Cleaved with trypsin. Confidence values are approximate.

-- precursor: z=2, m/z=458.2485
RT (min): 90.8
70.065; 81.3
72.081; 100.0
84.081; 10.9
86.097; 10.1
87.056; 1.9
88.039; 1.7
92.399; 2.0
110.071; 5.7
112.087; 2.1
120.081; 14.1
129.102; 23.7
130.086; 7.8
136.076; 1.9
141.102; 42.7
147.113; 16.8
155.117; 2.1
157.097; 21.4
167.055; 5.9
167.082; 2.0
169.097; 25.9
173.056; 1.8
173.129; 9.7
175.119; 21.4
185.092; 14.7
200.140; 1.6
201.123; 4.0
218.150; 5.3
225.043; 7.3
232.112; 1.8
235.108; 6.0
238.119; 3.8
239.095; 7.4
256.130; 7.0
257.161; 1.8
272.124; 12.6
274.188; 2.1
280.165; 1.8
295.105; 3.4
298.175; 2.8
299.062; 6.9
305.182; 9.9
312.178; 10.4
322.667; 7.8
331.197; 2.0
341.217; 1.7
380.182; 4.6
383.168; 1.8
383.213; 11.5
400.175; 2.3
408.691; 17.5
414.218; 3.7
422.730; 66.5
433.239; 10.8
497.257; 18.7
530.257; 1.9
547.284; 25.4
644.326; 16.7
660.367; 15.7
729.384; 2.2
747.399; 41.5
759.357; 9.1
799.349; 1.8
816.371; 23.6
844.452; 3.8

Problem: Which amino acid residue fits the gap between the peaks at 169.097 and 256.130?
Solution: The separation is 87.033, consistent with serine (S) at residue mass 87.032.

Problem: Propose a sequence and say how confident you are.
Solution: APSLNGASAK, high, 99%

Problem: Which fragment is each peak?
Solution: imm P = 70.065 | imm K-NH3 = 84.081 | imm L/I = 86.097 | imm N = 87.056 | y1-H2O = 129.102 | y1-NH3 = 130.086 | a2 = 141.102 | y1 = 147.113 | int PS-H2O = 167.082 | b2 = 169.097 | int PS = 185.092 | y2-H2O = 200.140 | y2-NH3 = 201.123 | y2 = 218.150 | b3-H2O = 238.119 | b3 = 256.130 | int PSL-H2O = 280.165 | int PSL = 298.175 | y3 = 305.182 | y9-NH3++ = 414.218 | y9++ = 422.730 | y5 = 433.239 | y6-NH3 = 530.257 | y6 = 547.284 | y7 = 660.367 | y8-H2O = 729.384 | y8 = 747.399 | y9 = 844.452
Another precursor seems to contribute: VGDFNAHR (2+, m/z 458.23): b2 = 157.097 | y1 = 175.119 | b3 = 272.124 | y2 = 312.178 | y3 = 383.213 | y4 = 497.257 | y5 = 644.326 | y6 = 759.357 | y7 = 816.371